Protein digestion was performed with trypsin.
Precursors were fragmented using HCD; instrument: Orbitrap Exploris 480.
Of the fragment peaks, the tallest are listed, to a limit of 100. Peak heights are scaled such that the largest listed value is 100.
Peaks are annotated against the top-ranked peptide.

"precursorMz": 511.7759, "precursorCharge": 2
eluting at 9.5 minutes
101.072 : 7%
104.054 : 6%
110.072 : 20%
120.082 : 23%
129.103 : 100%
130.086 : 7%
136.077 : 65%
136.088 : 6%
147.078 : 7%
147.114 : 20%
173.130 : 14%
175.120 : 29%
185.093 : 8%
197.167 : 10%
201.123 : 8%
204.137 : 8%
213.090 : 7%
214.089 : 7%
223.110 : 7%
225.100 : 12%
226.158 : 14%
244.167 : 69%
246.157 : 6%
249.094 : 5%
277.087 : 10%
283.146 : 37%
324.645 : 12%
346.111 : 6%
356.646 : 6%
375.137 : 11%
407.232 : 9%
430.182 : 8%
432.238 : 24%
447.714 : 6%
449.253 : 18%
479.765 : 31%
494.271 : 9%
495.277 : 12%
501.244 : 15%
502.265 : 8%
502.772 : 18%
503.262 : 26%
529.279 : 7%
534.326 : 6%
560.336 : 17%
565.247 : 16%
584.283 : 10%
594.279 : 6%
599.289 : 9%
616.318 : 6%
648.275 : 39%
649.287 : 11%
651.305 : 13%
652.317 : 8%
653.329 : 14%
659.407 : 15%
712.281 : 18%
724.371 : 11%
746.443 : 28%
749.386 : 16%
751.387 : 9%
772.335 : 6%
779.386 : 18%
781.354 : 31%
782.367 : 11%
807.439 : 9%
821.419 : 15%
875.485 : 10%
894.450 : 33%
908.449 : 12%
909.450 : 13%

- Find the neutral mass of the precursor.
  That works out to 1021.537 Da: (m/z − 1.00728) × 2.

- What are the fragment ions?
  * 104.054 = imm M
* 129.103 = y_1-H2O
* 130.086 = y_1-NH3
* 136.077 = imm Y
* 147.114 = y_1
* 226.158 = y_2-H2O
* 244.167 = y_2
* 375.137 = internal ENM
* 407.232 = y_3
* 502.772 = prec-H2O++
* 503.262 = prec-NH3++
* 599.289 = b_5-NH3
* 616.318 = b_5
* 652.317 = y_5
* 751.387 = a_6
* 779.386 = b_6
* 781.354 = y_6
* 894.450 = y_7

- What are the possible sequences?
  KIENMYPK
Probability: 0.99

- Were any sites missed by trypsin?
  Uncut after K1; total 1.

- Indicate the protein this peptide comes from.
  ABC transporter (DEACI_1348, A0A8S0X4R3), residues 246 to 253.

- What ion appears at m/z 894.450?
  That's y_7 at m/z 894.450, in other words the last 7 residues (IENMYPK), charge 1+.

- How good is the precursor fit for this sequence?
  We calculate m/z 511.7706, so the error is +10.4 ppm.